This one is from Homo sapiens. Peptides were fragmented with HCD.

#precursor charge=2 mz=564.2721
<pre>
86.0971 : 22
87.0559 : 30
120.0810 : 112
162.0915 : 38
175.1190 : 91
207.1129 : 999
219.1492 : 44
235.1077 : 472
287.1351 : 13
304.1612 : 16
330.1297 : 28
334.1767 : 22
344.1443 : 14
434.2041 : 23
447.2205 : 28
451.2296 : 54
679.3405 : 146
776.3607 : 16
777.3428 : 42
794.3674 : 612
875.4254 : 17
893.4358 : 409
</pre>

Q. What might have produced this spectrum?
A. SFVN(deam)DIFER, 99%

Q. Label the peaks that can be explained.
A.
m/z 86.0971: L/I immonium
m/z 120.0810: F immonium
m/z 175.1190: y1
m/z 207.1129: a2
m/z 235.1077: b2
m/z 287.1351: y2-NH3
m/z 304.1612: y2
m/z 330.1297: internal VN(deam)D
m/z 334.1767: b3
m/z 344.1443: internal N(deam)DI
m/z 434.2041: y3-NH3
m/z 447.2205: y7++
m/z 451.2296: y3
m/z 679.3405: y5
m/z 776.3607: y6-H2O
m/z 777.3428: y6-NH3
m/z 794.3674: y6
m/z 875.4254: y7-H2O
m/z 893.4358: y7

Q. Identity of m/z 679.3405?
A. Ion y5 is the peak at m/z 679.3405: the last 5 residues (DIFER), charge 1+.